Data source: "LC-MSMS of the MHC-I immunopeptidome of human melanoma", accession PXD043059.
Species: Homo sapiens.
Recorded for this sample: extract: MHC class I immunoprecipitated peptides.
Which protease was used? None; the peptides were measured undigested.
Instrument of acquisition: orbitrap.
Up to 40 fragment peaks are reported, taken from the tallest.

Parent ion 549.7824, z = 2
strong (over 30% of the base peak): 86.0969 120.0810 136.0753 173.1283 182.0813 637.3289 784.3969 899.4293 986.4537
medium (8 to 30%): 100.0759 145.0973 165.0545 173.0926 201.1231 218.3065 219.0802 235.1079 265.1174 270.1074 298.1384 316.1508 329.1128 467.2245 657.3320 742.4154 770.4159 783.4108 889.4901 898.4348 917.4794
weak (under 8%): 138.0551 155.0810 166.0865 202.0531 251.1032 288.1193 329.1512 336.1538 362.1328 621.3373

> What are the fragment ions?
y1 (182.0813); y2 (329.1512); y6 (783.4108); y7 (898.4348); b2 (201.1231); b3 (316.1508); b6 (657.3320); b7 (770.4159); b8 (917.4794); b3-H2O (298.1384); a2 (173.1283); a8 (889.4901); imm L/I (86.0969); imm F (120.0810); imm Y (136.0753)

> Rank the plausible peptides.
{"SIDNRALFY": "99%"}
Looks chimeric with: LSDFGLERY [z=2] - y3 (467.2245); y5 (637.3289); y6 (784.3969); y7 (899.4293); y8 (986.4537)